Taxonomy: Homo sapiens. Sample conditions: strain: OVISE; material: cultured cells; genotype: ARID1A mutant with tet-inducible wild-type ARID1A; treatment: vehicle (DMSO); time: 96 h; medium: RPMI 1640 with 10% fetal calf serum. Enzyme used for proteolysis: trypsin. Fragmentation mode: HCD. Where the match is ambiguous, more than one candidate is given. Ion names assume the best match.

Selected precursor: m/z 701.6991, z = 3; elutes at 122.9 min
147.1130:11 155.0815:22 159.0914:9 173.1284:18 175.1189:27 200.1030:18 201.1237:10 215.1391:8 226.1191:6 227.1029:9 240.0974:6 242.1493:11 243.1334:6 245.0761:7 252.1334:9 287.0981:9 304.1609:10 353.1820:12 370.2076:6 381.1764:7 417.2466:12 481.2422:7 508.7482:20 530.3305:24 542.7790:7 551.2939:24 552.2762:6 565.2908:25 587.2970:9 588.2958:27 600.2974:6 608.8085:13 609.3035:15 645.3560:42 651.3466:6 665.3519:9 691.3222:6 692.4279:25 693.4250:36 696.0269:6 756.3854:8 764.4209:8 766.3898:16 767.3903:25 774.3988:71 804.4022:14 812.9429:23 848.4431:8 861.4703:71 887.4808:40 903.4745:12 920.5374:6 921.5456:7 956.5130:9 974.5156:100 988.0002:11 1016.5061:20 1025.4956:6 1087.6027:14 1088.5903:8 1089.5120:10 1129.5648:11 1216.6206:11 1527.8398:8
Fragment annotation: 175.1189 (y1); 304.1609 (y2); 417.2466 (y3); 530.3305 (y4); 645.3560 (y5); 774.3988 (y6); 887.4808 (y7); 974.5156 (y8); 1087.6027 (y9); 988.0002 (y16++); 1016.5061 (b8); 508.7482 (b8++); 1129.5648 (b9); 565.2908 (b9++); 1216.6206 (b10); 608.8085 (b10++); 665.3519 (b11++); 756.3854 (y6-H2O); 956.5130 (y8-H2O); 600.2974 (b10-NH3++); 696.0269 (parent-NH3+++); 173.1284 (IS-CO internal); 201.1237 (IS internal); 215.1391 (EI-CO internal); 243.1334 (EI internal); 245.0761 (ED internal)
ID: KKEEKEDEISLEDLIER
Match probability: 99%
Other contenders: n/a
Precursor mass error: +0.6 ppm
Intensity explained: 51%
Cleavages seen: 10 of 16
Source protein: Zinc finger CCCH domain-containing protein 15 (ZC3H15, Q8WU90)
Location: 222-238
Taxon: Homo sapiens
Precursor neutral mass: 2102.075 Da